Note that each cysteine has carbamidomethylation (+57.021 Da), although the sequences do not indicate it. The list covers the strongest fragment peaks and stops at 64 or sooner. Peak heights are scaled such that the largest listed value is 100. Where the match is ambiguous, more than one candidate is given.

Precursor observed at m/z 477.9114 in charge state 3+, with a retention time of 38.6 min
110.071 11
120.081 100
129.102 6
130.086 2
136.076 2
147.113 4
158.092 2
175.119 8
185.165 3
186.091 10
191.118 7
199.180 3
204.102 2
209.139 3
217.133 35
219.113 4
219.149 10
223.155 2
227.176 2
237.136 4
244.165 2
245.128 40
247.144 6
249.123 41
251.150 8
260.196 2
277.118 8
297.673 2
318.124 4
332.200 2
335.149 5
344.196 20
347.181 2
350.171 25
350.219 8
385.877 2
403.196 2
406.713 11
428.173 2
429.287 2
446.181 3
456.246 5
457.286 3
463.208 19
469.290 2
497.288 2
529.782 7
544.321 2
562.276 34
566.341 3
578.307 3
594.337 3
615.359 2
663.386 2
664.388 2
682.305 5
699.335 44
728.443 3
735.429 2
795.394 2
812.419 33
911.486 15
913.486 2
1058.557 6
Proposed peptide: FEPFVLHVQCR
Conf.: 0.99
Other candidates: none
Mods: only the fixed ones
Monoisotopic mass: 1430.7129 Da
Precursor error: -0.4 ppm
Backbone bonds with an ion: 9 of 10
Measured neutral mass: 1430.712 Da
Assignments:
175.119  y1 +R
335.149  y2 +C
463.208  y3 +Q
562.276  y4 +V
699.335  y5 +H
350.171  y5 2+
812.419  y6 +L
406.713  y6 2+
911.486  y7 +V
456.246  y7 2+
1058.557  y8 +F
529.782  y8 2+
578.307  y9 2+ +P
385.877  y9 3+
277.118  b2 +FE
158.092  y1-NH3
318.124  y2-NH3
446.181  y3-NH3
682.305  y5-NH3
795.394  y6-NH3
249.123  a2
209.139  internal HV-CO
217.133  internal PF-CO
219.149  internal FV-CO
223.155  internal LH-CO
237.136  internal HV
245.128  internal PF
247.144  internal FV
251.150  internal LH
344.196  internal PFV
350.219  internal VLH
497.288  internal FVLH
594.337  internal PFVLH
110.071  imm. H
120.081  imm. F

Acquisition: The data were collected using HCD fragmentation. The sample consists of synthetic peptides.